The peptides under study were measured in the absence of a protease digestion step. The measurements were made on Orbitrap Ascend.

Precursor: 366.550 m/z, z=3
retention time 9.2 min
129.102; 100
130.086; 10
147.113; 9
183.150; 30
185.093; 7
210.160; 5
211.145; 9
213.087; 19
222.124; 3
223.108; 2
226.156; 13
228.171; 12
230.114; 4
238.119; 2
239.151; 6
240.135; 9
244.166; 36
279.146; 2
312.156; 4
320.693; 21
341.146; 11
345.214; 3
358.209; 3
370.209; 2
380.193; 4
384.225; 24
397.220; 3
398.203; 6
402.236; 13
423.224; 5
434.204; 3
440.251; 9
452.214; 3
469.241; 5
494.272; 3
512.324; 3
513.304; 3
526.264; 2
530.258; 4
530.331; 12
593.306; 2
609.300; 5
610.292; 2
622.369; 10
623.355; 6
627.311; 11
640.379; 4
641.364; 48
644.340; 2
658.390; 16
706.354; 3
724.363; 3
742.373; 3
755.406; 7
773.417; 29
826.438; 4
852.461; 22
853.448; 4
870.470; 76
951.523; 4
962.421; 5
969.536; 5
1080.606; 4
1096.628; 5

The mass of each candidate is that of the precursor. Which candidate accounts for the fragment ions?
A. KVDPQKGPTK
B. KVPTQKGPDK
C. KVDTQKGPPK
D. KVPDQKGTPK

D.

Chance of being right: 99%
Matched peaks:
mz,ion
147.113,y1
244.166,y2
345.214,y3
402.236,y4
530.331,y5
658.390,y6
773.417,y7
870.470,y8
969.536,y9
228.171,b2
440.251,b4
951.523,b9
129.102,y1-H2O
130.086,y1-NH3
226.156,y2-H2O
384.225,y4-H2O
512.324,y5-H2O
513.304,y5-NH3
640.379,y6-H2O
641.364,y6-NH3
320.693,y6-H2O^2
755.406,y7-H2O
852.461,y8-H2O
853.448,y8-NH3
210.160,b2-H2O
211.145,b2-NH3
423.224,b4-NH3
185.093,internal PD-CO
213.087,internal PD
312.156,internal VPD
341.146,internal PDQ
469.241,internal PDQK
526.264,internal PDQKG
627.311,internal PDQKGT